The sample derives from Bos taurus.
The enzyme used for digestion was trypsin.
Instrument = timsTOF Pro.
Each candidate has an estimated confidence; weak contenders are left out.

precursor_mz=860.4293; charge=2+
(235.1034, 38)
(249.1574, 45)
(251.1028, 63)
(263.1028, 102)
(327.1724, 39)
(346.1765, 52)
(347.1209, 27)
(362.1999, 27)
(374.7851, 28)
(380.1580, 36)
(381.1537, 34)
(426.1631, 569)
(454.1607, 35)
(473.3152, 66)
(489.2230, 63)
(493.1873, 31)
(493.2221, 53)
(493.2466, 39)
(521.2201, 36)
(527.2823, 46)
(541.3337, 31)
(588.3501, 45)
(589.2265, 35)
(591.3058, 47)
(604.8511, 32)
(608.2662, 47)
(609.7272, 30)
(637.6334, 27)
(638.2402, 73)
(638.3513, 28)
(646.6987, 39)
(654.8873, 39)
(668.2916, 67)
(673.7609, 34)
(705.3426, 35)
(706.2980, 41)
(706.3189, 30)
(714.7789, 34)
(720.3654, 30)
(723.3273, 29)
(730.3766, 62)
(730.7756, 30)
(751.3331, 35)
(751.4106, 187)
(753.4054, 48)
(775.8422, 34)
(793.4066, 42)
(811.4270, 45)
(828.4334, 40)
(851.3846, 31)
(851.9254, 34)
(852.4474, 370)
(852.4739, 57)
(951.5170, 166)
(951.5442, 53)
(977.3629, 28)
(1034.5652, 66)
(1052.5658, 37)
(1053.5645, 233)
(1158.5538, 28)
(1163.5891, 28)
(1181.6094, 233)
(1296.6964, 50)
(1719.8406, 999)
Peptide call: FDYIETVTYDGLKR (0.99)
Molecular formula: C79H118N18O25
Backbone bonds with an ion: 9 of 13
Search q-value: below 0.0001
Taxon: Bos taurus
Residues the ladder does not order: F1-D2, G11-R14
Explained peaks: 235.1034 [a2], 263.1028 [b2], 426.1631 [b3], 473.3152 [y4], 521.2201 [int. DYIE], 588.3501 [y5], 591.3058 [y10(2+)], 668.2916 [b5], 720.3654 [y12-H2O(2+)], 751.3331 [b6-H2O], 751.4106 [y6], 851.9254 [parent-NH3(2+)], 852.4474 [y7], 951.5170 [y8], 1034.5652 [y9-H2O], 1052.5658 [y9], 1163.5891 [y10-H2O], 1181.6094 [y10], 1719.8406 [parent]